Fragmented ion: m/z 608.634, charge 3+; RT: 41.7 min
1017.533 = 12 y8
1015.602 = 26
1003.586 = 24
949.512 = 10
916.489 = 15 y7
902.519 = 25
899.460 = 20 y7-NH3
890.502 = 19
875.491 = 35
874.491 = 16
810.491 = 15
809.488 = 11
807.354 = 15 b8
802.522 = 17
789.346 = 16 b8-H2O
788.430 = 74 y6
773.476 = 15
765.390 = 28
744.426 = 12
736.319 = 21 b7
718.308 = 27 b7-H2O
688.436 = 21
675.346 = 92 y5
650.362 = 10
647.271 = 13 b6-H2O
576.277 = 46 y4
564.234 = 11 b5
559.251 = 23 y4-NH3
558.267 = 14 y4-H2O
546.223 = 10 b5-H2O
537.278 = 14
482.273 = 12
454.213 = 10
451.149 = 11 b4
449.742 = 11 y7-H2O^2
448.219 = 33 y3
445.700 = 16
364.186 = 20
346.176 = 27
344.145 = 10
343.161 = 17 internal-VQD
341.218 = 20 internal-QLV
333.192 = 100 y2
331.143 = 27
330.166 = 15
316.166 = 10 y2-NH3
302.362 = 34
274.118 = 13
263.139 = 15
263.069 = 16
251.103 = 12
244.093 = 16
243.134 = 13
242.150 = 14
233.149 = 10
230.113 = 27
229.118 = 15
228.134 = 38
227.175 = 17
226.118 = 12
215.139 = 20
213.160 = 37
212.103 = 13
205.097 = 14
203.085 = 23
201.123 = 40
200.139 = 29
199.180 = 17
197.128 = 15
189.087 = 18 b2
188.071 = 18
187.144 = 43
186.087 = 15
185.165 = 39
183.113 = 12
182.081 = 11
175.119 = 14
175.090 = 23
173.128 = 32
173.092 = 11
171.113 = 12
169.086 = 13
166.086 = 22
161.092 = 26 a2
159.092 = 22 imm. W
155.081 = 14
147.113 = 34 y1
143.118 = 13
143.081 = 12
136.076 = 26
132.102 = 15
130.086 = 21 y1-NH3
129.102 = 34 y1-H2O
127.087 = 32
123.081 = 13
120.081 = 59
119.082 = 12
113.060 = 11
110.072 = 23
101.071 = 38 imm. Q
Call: TSDM[Oxidation]LTAATQLVQDWK
Reliability: 99%
Theoretical neutral mass: 1822.8771 Da
Explained intensity: 37%
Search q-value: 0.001
Precursor neutral mass: 1822.880 Da
Order not fixed by the main ion series: T1-S2, D3-M4, T6-A7

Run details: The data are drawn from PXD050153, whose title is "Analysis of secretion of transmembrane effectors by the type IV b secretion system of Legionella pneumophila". Species of origin: Legionella pneumophila. For digestion, trypsin was used. For these measurements the instrument was Q Exactive and fragmentation was done by HCD.